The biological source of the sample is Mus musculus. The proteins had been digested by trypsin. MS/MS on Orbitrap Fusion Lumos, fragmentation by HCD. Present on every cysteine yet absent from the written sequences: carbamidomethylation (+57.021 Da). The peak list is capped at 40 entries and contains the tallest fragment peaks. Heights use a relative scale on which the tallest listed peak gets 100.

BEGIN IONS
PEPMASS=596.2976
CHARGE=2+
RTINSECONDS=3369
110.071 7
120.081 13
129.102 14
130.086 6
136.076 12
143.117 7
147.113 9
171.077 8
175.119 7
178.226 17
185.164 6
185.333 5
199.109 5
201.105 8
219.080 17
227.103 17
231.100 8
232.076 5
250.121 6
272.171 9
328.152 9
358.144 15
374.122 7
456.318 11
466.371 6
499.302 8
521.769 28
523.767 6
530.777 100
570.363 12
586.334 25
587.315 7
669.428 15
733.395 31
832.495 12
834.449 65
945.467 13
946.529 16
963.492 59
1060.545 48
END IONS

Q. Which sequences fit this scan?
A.
* MPETFSNLPR	firm, 99%

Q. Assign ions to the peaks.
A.
Imm-F: 120.081
y1+: 175.119
internal-PE-CO: 199.109
a2+: 201.105
internal-PE: 227.103
internal-ET: 231.100
y2+: 272.171
internal-PET: 328.152
b3+: 358.144
y4+: 499.302
y9-H2O++: 521.769
y9++: 530.777
y5+: 586.334
y6+: 733.395
y7+: 834.449
y8+: 963.492
y9+: 1060.545

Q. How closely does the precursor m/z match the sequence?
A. Theoretical m/z = 596.2950, thus error = +4.4 ppm.

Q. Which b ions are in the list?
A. b3.